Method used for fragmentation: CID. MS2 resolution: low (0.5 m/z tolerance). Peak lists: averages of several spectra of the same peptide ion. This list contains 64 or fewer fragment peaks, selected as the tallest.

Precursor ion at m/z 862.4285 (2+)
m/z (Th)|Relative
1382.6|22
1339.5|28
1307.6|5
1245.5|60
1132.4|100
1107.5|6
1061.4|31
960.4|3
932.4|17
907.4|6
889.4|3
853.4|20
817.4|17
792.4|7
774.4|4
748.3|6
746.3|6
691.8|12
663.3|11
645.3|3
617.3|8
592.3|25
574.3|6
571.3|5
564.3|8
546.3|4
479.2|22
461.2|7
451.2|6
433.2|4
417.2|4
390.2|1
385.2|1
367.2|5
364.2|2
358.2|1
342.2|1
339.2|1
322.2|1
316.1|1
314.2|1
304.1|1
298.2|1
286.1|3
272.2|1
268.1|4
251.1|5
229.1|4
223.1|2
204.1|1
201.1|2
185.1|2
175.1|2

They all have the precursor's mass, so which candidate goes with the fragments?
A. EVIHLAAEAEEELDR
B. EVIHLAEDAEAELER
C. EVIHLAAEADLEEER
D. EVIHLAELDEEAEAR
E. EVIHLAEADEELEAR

B, that is, EVIHLAEDAEAELER. Matched ions (b and y): 12 for A, 23 for B, 14 for C, 14 for D and 17 for E.

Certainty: 99%
Peak labels: 175.1 is y1, 304.1 is y2, 417.2 is y3, 546.3 is y4, 617.3 is y5, 746.3 is y6, 817.4 is y7, 932.4 is y8, 1061.4 is y9, 1132.4 is y10, 1245.5 is y11, 1382.6 is y12, 691.8 is y12 2+, 748.3 is y13 2+, 229.1 is b2, 342.2 is b3, 479.2 is b4, 592.3 is b5, 663.3 is b6, 792.4 is b7, 907.4 is b8, 1107.5 is b10, 1307.6 is b12, 286.1 is y2-H2O, 461.2 is b4-H2O, 574.3 is b5-H2O, 645.3 is b6-H2O, 774.4 is b7-H2O, 889.4 is b8-H2O, 960.4 is b9-H2O, 201.1 is a2, 314.2 is a3, 451.2 is a4, 564.3 is a5, 853.4 is parent-H2O 2+